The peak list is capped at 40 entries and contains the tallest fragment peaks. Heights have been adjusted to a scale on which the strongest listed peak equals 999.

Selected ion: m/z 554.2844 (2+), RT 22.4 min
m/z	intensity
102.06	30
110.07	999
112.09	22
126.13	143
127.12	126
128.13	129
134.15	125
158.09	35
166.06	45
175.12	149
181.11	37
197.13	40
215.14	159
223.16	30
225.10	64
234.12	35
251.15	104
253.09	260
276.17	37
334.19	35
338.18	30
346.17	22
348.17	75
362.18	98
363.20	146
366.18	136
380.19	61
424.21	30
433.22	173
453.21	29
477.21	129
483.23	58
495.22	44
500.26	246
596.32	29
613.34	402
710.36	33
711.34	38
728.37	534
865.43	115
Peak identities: 175.12 -> y1 +R | 276.17 -> y2 +T | 363.20 -> y3 +S | 500.26 -> y4 +H | 613.34 -> y5 +I | 728.37 -> y6 +D | 865.43 -> y7 +H | 433.22 -> y7 2+ | 380.19 -> b3 +ELH | 495.22 -> b4 +D | 158.09 -> y1-NH3 | 346.17 -> y3-NH3 | 483.23 -> y4-NH3 | 596.32 -> y5-NH3 | 710.36 -> y6-H2O | 711.34 -> y6-NH3 | 424.21 -> y7-H2O 2+ | 362.18 -> b3-H2O | 477.21 -> b4-H2O | 102.06 -> a1 | 215.14 -> a2 | 223.16 -> internal LH-CO | 225.10 -> internal HS | 251.15 -> internal LH | 253.09 -> internal HD | 338.18 -> internal IHS | 366.18 -> internal LHD | 453.21 -> internal DIHS | 110.07 -> imm(H) | 112.09 -> imm(R-NH3)
Best match: ELHDIHSTR
Chance of being right: 99%
Other candidates: none
Modifications: none; Formula: C46H74N16O16; Precursor error: +6.7 ppm; Bonds covered: 7 of 8; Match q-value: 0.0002; Cleavage: one end was not made by the enzyme; Order not shown by the fragments: E1-L2

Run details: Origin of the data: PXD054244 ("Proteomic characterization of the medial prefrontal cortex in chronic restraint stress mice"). Taxon: Mus musculus. The sample: material: medial prefrontal cortex. Proteolytic enzyme: trypsin. Source instrument: Orbitrap Fusion Lumos.